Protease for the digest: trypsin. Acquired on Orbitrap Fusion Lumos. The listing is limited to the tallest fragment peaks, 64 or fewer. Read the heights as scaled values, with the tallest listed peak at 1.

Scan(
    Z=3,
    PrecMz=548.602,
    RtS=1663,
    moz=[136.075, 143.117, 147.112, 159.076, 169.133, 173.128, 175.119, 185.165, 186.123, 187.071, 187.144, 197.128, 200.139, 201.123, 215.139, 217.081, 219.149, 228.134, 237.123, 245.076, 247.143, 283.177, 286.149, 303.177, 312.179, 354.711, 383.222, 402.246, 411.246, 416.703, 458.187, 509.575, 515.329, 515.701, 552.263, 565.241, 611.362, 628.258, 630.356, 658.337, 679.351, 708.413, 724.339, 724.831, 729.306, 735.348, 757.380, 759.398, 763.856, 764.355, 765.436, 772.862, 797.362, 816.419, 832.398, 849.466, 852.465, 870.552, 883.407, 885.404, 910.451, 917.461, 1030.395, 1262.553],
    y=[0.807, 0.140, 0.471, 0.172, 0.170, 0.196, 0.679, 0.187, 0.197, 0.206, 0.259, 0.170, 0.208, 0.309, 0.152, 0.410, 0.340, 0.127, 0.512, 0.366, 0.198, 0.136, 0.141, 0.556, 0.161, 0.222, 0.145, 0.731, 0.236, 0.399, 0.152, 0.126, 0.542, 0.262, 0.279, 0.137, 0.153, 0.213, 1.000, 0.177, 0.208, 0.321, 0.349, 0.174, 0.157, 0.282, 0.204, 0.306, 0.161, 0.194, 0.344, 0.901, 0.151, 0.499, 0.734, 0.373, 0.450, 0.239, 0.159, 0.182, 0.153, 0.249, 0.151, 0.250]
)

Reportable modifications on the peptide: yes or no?
None.

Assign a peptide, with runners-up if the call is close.
VPGKDDDTGEDLVQR
Match confidence: 99%

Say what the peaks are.
y1 at 175.119, y2 at 303.177, y3 at 402.246, y4 at 515.329, y5 at 630.356, y6 at 759.398, y7 at 816.419, y8 at 917.461, y11 at 1262.553, y13²⁺ at 724.339, y14²⁺ at 772.862, b2 at 197.128, b9 at 885.404, b11²⁺ at 565.241, b14²⁺ at 735.348, y2-NH3 at 286.149, y14-H2O²⁺ at 763.856, y14-NH3²⁺ at 764.355, a2 at 169.133, int. PGK at 283.177, int. PGKDDD at 628.258

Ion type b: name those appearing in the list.
b2, b9, b11 and b14.

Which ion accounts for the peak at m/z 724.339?
m/z 724.339 is due to y13²⁺, that is, the last 13 residues (GKDDDTGEDLVQR), charge 2+.

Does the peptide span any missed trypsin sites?
The count is 1, after K4.